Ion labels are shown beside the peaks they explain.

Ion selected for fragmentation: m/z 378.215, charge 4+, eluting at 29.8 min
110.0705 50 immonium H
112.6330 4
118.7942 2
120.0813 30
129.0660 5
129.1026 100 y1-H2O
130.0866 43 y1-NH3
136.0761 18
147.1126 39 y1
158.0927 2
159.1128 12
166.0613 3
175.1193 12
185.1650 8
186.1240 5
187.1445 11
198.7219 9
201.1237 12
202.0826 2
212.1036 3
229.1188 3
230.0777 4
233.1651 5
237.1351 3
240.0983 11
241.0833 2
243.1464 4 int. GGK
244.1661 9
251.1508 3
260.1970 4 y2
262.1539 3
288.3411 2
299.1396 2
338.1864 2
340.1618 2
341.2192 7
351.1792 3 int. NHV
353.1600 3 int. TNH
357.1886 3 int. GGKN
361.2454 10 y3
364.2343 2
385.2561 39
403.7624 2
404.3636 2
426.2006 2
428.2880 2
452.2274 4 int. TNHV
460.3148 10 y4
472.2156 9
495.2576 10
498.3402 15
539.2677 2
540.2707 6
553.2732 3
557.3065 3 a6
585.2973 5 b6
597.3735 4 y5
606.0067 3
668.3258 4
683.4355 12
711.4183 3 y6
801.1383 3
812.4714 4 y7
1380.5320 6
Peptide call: IGGKNDLTNHVTIK 99%
Share of listed intensity explained: 47%
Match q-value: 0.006
Observed mass: 1508.831 Da
Stretches of unproven order: I1-D6

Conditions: The biological source of the sample is Schistosoma mansoni. Experimental condition: material: esophageal fragment; time: adult, 45 days after mouse infection. The protein sample was treated with trypsin for digestion.